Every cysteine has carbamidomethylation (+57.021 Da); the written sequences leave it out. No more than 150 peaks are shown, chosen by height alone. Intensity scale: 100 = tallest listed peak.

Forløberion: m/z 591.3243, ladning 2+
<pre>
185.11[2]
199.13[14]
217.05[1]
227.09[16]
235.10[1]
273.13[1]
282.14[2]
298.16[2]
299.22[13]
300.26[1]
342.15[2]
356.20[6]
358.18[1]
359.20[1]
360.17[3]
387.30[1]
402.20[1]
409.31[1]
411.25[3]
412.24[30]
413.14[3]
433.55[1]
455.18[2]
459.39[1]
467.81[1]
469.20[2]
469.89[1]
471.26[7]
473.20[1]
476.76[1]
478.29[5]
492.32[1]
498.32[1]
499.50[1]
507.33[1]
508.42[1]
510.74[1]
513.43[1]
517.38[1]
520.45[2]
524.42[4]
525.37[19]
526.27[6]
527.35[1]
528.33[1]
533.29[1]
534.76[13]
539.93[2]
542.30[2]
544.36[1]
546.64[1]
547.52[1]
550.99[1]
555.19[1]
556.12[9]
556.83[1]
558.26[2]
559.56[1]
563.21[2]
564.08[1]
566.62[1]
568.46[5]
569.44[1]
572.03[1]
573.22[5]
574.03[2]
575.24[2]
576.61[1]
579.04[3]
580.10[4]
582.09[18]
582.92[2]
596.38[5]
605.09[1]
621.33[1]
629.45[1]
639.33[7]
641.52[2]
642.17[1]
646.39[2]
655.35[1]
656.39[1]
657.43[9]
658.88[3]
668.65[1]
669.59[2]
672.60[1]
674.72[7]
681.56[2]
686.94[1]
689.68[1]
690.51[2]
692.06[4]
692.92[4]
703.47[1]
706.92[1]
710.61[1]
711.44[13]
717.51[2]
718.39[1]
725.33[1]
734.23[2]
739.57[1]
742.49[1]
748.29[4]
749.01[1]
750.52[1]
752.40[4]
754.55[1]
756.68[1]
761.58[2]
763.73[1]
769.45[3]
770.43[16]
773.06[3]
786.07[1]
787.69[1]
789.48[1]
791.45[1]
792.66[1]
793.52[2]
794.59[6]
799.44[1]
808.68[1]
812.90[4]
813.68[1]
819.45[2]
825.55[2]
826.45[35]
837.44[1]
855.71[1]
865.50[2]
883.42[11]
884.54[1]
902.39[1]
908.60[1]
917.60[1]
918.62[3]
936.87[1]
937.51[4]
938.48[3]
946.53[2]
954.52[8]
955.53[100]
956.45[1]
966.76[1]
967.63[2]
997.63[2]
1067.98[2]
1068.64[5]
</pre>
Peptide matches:
- LLEDDALINR[+10.0083], probability 0.99
Modified residues: a heavy SILAC label on R10 | Chemical formula: C44[13C]6H86N10[15N]4O18 | Precursor mass error: +1.1 ppm | Intensity explained: 60% | Stretches of unproven order: none
Peak annotations:
| m/z | ion |
|---|---|
| 199.13 | a2 |
| 227.09 | b2 |
| 299.22 | y2 |
| 356.20 | b3 |
| 412.24 | y3 |
| 413.14 | y3 isotope |
| 471.26 | b4 |
| 478.29 | y8 2+ |
| 525.37 | y4 |
| 526.27 | y4 isotope |
| 534.76 | y9 2+ |
| 558.26 | a5 |
| 596.38 | y5 |
| 639.33 | b6-H2O |
| 657.43 | b6 |
| 711.44 | y6 |
| 752.40 | b7-H2O |
| 770.43 | b7 |
| 826.45 | y7 |
| 865.50 | b8-H2O |
| 883.42 | b8 |
| 884.54 | b8 isotope |
| 937.51 | y8-H2O |
| 955.53 | y8 |
| 956.45 | y8 isotope |
| 997.63 | b9 |
| 1068.64 | y9 |

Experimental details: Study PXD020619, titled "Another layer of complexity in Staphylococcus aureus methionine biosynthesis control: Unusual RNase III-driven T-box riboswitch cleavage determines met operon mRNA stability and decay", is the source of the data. Biological source: Staphylococcus aureus subsp. aureus str. Newman. For digestion, trypsin was used. The spectra were recorded with CID fragmentation. The fragment scans are low resolution (about ±0.5 m/z).